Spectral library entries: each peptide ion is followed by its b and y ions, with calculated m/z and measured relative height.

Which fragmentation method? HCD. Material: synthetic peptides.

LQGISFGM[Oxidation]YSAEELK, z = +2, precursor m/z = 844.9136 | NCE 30
147.113 18 y1
242.150 83 b2
260.197 18 y2
299.171 100 b3
389.239 8 y3
412.255 11 b4
518.282 14 y4
589.319 13 y5
676.351 14 y6
839.415 23 y7
986.450 10 y8
1043.471 46 y9
1190.540 31 y10
1277.572 64 y11
1390.656 7 y12
1447.677 41 y13

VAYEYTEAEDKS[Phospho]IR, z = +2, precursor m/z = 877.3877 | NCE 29
171.113 57 b2
175.119 56 y1
288.203 80 y2
334.176 94 b3
455.201 19 y3
463.219 100 b4
583.296 20 y4
626.282 26 b5
646.282 43 y10++
698.323 17 y5
710.803 18 y11++
792.335 61 y12++
827.366 17 y6
856.372 22 b7
898.403 59 y7
1027.446 37 y8
1128.493 60 y9
1291.557 55 y10
1420.599 25 y11

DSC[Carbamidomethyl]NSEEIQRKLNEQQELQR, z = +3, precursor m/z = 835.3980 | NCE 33
175.119 38 y1
203.066 19 b2
303.178 7 y2
363.097 14 b3
416.262 18 y3
545.304 11 y4
564.172 8 b5
643.347 3 y10++
673.363 23 y5
721.397 26 y11++
730.844 8 b12++
785.426 47 y12++
801.421 27 y6
841.968 48 y13++
906.490 75 y14++
930.464 15 y7
971.011 58 y15++
1014.527 100 y16++
1044.507 38 y8
1071.549 93 y17++
1151.564 23 y18++
1157.591 12 y9
1285.686 5 y10

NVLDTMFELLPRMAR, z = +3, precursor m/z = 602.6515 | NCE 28
175.119 2 y1
214.119 15 b2
327.203 4 b3
428.763 1 y7++
493.284 1 y8++
566.818 5 y9++
632.339 5 y10++
682.862 19 y11++
740.376 39 y12++
796.918 100 y13++
846.452 1 y14++

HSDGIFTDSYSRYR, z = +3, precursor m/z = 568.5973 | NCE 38
175.119 21 y1
225.098 27 b2
291.161 3 y4++
338.182 9 y2
340.125 4 b3
372.693 2 y5++
397.147 5 b4
416.209 100 y6++
473.723 4 y7++
510.231 14 b5
524.246 5 y8++
581.315 3 y4
597.781 17 y9++
654.323 5 y10++
657.299 6 b6
682.833 70 y11++
740.347 21 y12++
744.379 2 y5
783.863 47 y13++
831.411 8 y6
873.374 3 b8
946.438 2 y7
1047.485 4 y8
1194.554 4 y9

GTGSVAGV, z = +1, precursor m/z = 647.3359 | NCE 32
118.086 21 y1
159.076 66 b2
175.108 50 y2
216.098 37 b3
246.145 74 y3
303.130 100 b4
345.213 61 y4
402.198 97 b5
473.235 24 b6

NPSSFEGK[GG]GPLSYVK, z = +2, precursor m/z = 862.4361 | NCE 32
147.113 31 y1
212.103 59 b2
246.181 32 y2
299.135 12 b3
386.167 8 b4
409.245 27 y3
496.277 41 y4
531.801 5 y9++
662.278 14 b6
669.856 5 y11++
706.413 36 y6
713.372 7 y12++
756.888 6 y13++
763.435 100 y7
805.415 50 y14++
961.437 10 b8
1005.573 18 y8
1062.594 73 y9
1191.637 42 y10
1338.705 37 y11
1425.737 33 y12
1512.769 20 y13

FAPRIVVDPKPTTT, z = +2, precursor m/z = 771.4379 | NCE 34
219.113 1 b2
221.113 7 y2
322.161 3 y3
419.214 35 y4
472.267 3 b4
547.309 2 y5
610.861 3 b11++
644.361 17 y6
684.419 2 b6
783.488 5 b7
898.515 100 b8
995.567 1 b9
1123.662 15 b10